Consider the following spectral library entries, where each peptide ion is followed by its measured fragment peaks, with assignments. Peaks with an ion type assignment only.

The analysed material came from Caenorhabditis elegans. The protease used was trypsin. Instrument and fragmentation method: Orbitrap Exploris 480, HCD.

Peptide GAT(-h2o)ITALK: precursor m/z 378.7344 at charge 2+
[129.065, 9][b2] [129.102, 66][y1-H2O] [130.086, 72][y1-NH3] [147.112, 88][y1] [169.133, 46][int T(-h2o)I-CO] [173.091, 15][int TA]
[187.143, 17][int IT-CO] [197.127, 38][int T(-h2o)I] [212.102, 5][b3] [215.137, 12][int IT] [242.184, 6][y2-H2O] [260.195, 36][y2]
[268.163, 8][int AT(-h2o)I] [273.185, 6][y5++] [286.175, 5][int ITA] [297.190, 93][a4] [314.703, 46][y6++] [325.186, 14][b4]
[331.234, 19][y3] [341.215, 7][y7-H2O++] [350.222, 46][y7++] [369.212, 9][int AT(-h2o)IT] [370.221, 5][prec-NH3++] [414.268, 4][y4-H2O]
[426.233, 10][b5] [432.279, 100][y4] [469.276, 9][a6] [479.259, 12][b6-H2O] [497.269, 29][b6] [545.366, 24][y5]
[628.402, 4][y6] [699.437, 4][y7]
Estimated probability: 90%

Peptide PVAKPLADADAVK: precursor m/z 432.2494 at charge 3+
[129.102, 100][y1-H2O] [130.086, 27][y1-NH3] [147.112, 35][y1] [169.133, 64][a2] [183.148, 9][int PL-CO] [187.070, 4][int AD]
[197.128, 19][b2] [200.138, 21][int AK] [211.143, 4][int PL] [246.180, 7][y2] [247.159, 4][b5++] [258.106, 4][int ADA]
[268.164, 5][b3] [282.180, 4][int PLA] [302.097, 3][int DAD] [303.701, 4][b6++] [317.218, 7][y3] [373.133, 8][int ADAD]
[396.258, 6][b4] [396.732, 4][b8++] [397.204, 6][int PLAD] [450.243, 27][y9++] [489.765, 25][b10++] [503.281, 13][y5]
[514.290, 10][y10++] [525.287, 5][b11++] [549.812, 6][y11++] [583.268, 6][int PLADAD] [599.344, 10][y12++] [618.306, 20][y6]
[689.343, 28][y7] [802.423, 9][y8] [899.479, 54][y9] [978.529, 5][b10] [1049.554, 6][b11]
Estimated probability: 99%

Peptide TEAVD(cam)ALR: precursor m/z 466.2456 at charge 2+
[143.118, 5][int AV-CO] [158.092, 1][y1-NH3] [171.112, 4][int AV] [175.118, 10][y1] [203.101, 61][a2] [213.087, 5][b2-H2O]
[231.096, 46][b2] [244.092, 2][int D(cam)A] [271.175, 2][y2-NH3] [272.122, 1][int VD(cam)] [284.124, 2][b3-H2O] [288.202, 7][y2]
[302.133, 12][b3] [315.681, 4][y5++] [343.158, 3][int AVD(cam)] [357.173, 1][int D(cam)AL] [359.240, 5][y3] [414.197, 2][int AVD(cam)A]
[457.241, 3][prec-H2O++] [514.256, 2][y4-NH3] [531.285, 29][y4] [630.353, 28][y5] [701.390, 100][y6] [812.424, 2][y7-H2O]
[830.432, 10][y7]
Estimated probability: 90%

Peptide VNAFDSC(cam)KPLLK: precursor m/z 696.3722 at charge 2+
[120.080, 16][imm. F] [129.102, 18][y1-H2O] [130.086, 17][y1-NH3] [147.112, 35][y1] [158.092, 11][int NA-CO] [186.087, 14][int NA]
[186.122, 10][a2] [191.117, 8][int AF-CO] [197.091, 16][b2-NH3] [211.143, 4][int PL] [214.118, 100][b2] [219.112, 4][int AF]
[260.196, 18][y2] [267.145, 4][b3-H2O] [285.154, 66][b3] [289.132, 7][int C(cam)K] [324.227, 4][int PLL] [333.155, 7][int NAF]
[334.136, 4][int AFD] [376.163, 3][int SC(cam)K] [404.227, 7][a4] [423.248, 4][y7++] [432.220, 3][b4] [448.180, 5][int NAFD]
[452.321, 7][y4-H2O] [470.331, 55][y4] [480.760, 8][y8++] [547.250, 5][b5] [554.294, 24][y9++] [580.805, 4][y10-H2O++]
[589.813, 41][y10++] [598.427, 9][y5] [637.829, 3][y11-H2O++] [646.834, 47][y11++] [687.366, 5][prec-H2O++] [687.856, 16][prec-NH3++]
[758.455, 11][y6] [845.488, 39][y7] [942.500, 6][y8-H2O] [960.514, 76][y8] [1089.566, 4][y9-H2O] [1107.581, 58][y9]
[1132.544, 6][b10] [1178.619, 49][y10] [1245.624, 6][b11] [1292.659, 9][y11]
Estimated probability: 99%